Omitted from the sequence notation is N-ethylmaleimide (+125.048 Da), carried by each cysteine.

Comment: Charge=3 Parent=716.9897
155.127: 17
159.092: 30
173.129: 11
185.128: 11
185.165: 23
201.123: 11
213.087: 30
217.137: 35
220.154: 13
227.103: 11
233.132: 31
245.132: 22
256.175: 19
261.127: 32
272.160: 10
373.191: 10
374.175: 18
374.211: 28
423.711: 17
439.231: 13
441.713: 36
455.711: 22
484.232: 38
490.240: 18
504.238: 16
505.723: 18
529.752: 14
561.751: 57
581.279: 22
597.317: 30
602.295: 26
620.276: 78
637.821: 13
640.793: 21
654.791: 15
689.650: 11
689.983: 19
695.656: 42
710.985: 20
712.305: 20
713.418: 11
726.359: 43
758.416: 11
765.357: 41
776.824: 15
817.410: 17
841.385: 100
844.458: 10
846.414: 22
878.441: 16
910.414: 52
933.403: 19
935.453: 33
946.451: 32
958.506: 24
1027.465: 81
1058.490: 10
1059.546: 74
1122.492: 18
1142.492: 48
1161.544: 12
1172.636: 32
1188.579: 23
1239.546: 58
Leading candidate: M(ox)K(+8)DK(+8)CFPDWDEICTK(+8) - 0.99
Modified residues: oxidation on M1, a heavy SILAC label on K2, a heavy SILAC label on K4 and a heavy SILAC label on K15
Chemical formula: C75[13C]18H137N15[15N]6O30S3
Calculated mass: 2147.9428 Da
Backbone bonds with an ion: 10 of 14
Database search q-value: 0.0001
Order not shown by the fragments: M1-K2, D3-F6
Marked peaks: y6+ (841.385) | y7+ (1027.465) | y9++ (620.276) | y9+ (1239.546) | b8++ (561.751) | b6+ (910.414) | y8+ (1142.492) | y5+ (726.359) | precursor-CH4SO+++ (695.656) | y3+ (484.232) | Imm-W (159.092) | y4+ (597.317) | int. PD (213.087) | b6-CH4SO+ (846.414) | b6++ (455.711) | precursor-H2O+++ (710.985) | b10++ (712.305) | y13++ (933.403) | y2+ (256.175) | y7-NH3++ (505.723) | b8+ (1122.492) | y1+ (155.127) | b7++ (504.238) | b9++ (654.791) | b11++ (776.824) | b2-CH4SO+ (220.154) | b8-CH4SO+ (1058.490)

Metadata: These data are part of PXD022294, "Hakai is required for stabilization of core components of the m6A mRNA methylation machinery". organism=Drosophila melanogaster. Conditions of this sample: strain: S2R+; material: cells; silac mix: Hakai knockdown (heavy) vs lacZ control knockdown (light), forward. enzyme=trypsin. Fragmentation was carried out by HCD, with Q Exactive Plus as the instrument.